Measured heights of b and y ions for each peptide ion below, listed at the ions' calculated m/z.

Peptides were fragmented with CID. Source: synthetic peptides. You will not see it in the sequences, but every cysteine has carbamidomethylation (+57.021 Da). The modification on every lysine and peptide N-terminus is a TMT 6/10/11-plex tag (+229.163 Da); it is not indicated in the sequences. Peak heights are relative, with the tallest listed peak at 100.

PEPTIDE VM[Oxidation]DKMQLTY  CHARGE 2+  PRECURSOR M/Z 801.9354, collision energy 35
329.239	11	b1
474.783	5	b4²⁺
476.274	2	b2
506.789	2	y6²⁺
524.271	2	y4
540.303	8	b5²⁺
564.302	2	y7²⁺
591.301	50	b3
604.333	53	b6²⁺
637.820	2	y8²⁺
655.312	2	y5
660.875	84	b7²⁺
711.398	100	b8²⁺
948.559	3	b4
1012.570	78	y6
1079.599	3	b5
1127.597	6	y7
1207.658	2	b6
1274.632	6	y8

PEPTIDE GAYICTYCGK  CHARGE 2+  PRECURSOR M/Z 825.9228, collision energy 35
287.192	11	b1
358.229	27	b2
376.276	12	y1
433.297	18	y2
521.292	78	b3
593.328	39	y3
634.376	47	b4
647.312	1	y8²⁺
756.391	33	y4
794.407	47	b5
857.439	41	y5
895.455	19	b6
1017.469	100	y6
1058.518	16	b7
1130.554	46	y7
1218.548	13	b8
1275.570	7	b9
1293.617	35	y8
1364.654	7	y9

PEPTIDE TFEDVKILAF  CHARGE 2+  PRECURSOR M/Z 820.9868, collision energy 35
331.218	3	b1
478.286	2	b2
589.845	19	b6²⁺
607.329	7	b3
646.387	30	b7²⁺
702.929	89	b8²⁺
722.356	38	b4
738.447	100	b9²⁺
919.618	24	y6
1034.645	5	y7
1163.687	3	y8
1310.756	5	y9

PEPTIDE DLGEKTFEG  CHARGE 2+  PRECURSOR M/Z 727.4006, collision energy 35
345.197	24	b1
458.281	8	b2
501.305	16	b5²⁺
515.303	5	b3
551.829	22	b6²⁺
625.363	41	b7²⁺
644.345	17	b4
689.885	100	b8²⁺
810.456	18	y5
939.498	3	y6
996.520	17	y7
1001.603	1	b5
1109.604	21	y8

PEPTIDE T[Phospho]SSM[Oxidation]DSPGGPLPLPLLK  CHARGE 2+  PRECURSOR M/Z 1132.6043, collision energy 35
376.276	19	y1
411.184	7	b1
489.360	11	y2
498.216	1	b2
585.248	2	b3
588.900	1	y9²⁺
602.444	2	y3
665.937	2	y11²⁺
699.497	77	y4
732.284	3	b4
766.966	4	y13²⁺
812.581	4	y5
840.484	2	y14²⁺
847.311	57	b5
909.633	73	y6
927.516	1	y16²⁺
934.343	10	b6
1022.718	5	y7
1031.395	8	b7
1088.417	10	b8
1119.770	13	y8
1145.438	4	b9
1176.792	19	y9
1233.813	20	y10
1330.866	64	y11
1355.575	24	b11
1417.898	100	y12
1532.925	5	y13
1565.712	21	b13
1679.960	3	y14
1766.992	2	y15
1775.849	4	b15
1854.024	10	y16
1888.933	8	b16

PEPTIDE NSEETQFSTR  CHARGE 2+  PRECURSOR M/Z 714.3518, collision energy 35
276.167	4	y2
344.213	26	b1
363.199	8	y3
431.245	17	b2
510.267	20	y4
542.749	5	y9²⁺
560.288	58	b3
638.326	12	y5
689.330	100	b4
739.373	92	y6
790.378	28	b5
868.416	52	y7
918.437	80	b6
997.458	20	y8
1065.505	36	b7
1084.491	46	y9
1152.537	14	b8
1253.585	22	b9

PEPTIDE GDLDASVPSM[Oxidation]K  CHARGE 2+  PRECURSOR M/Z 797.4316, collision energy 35
287.192	2	b1
376.276	7	y1
402.219	27	b2
515.303	7	b3
523.311	1	y2
610.343	2	y3
630.330	100	b4
701.367	15	b5
707.396	70	y4
788.399	25	b6
806.464	4	y5
887.467	68	b7
893.496	9	y6
964.534	49	y7
984.520	2	b8
1071.552	4	b9
1079.560	5	y8
1192.645	13	y9
1218.587	3	b10
1307.671	1	y10

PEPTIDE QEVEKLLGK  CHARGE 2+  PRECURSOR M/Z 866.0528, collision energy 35
330.236	14	y4²⁺
358.229	20	b1
376.276	29	y1
433.297	100	y2
487.271	60	b2
508.865	37	y5²⁺
536.824	4	b5²⁺
546.381	90	y3
573.387	11	y6²⁺
586.340	67	b3
593.366	44	b6²⁺
622.921	55	y7²⁺
649.908	60	b7²⁺
659.465	62	y4
678.419	22	b8²⁺
687.442	51	y8²⁺
715.382	86	b4
1016.723	93	y5
1072.640	53	b5
1145.766	43	y6
1185.724	57	b6
1244.834	55	y7
1298.808	95	b7
1355.830	35	b8
1373.877	50	y8

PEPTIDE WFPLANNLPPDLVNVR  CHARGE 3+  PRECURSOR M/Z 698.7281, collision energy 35
244.153	2	y4²⁺
358.208	2	y6²⁺
388.230	3	y3
406.735	5	y7²⁺
416.250	3	b1
455.261	92	y8²⁺
487.299	5	y4
511.803	6	y9²⁺
563.318	11	b2
568.825	3	y10²⁺
600.383	10	y5
625.846	5	y11²⁺
660.371	3	b3
661.365	8	y12²⁺
715.410	6	y6
717.907	2	y13²⁺
766.433	2	y14²⁺
773.455	8	b4
812.462	13	y7
844.492	5	b5
909.515	100	y8
958.535	5	b6
1022.599	3	y9
1072.578	6	b7
1185.662	19	b8

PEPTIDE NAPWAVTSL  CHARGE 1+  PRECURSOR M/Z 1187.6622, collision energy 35
344.213	5	b1
415.250	21	b2
512.303	3	b3
698.382	25	b4
769.419	69	b5
773.419	14	y7
844.456	6	y8
868.488	100	b6
969.536	47	b7
1056.568	36	b8